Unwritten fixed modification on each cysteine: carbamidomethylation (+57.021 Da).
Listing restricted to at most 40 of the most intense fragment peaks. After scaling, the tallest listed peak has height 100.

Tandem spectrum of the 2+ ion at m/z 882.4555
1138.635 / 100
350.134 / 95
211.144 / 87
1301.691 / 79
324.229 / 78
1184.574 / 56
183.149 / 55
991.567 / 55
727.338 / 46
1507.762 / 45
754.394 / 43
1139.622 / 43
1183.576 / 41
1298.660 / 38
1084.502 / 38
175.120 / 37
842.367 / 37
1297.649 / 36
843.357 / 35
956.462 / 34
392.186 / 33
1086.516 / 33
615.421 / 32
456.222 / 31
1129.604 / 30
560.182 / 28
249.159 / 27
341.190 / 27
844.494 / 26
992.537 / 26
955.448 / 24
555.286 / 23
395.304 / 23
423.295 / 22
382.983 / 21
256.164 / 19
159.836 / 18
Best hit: YADLYFFNDITLIR [confident, 99%]
Modified residues: none; Calculated mass: 1762.8930 Da; Explained intensity: 30%; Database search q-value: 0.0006; Cleavage: one end was not made by the enzyme; Order not shown by the fragments: Y1-D3, N8-D9, I10-I13
Fragment assignments:
* 1138.635 = y9
* 350.134 = b3
* 1301.691 = y10
* 991.567 = y8
* 175.120 = y1
* 392.186 = int. DLY
* 615.421 = y5
* 844.494 = y7

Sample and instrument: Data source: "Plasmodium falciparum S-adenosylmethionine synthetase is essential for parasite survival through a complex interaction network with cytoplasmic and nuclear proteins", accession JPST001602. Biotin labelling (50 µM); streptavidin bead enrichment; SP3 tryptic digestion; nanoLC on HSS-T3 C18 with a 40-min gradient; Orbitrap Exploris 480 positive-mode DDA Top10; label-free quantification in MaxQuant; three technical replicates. Proteins were digested with trypsin. Fragmentation by HCD.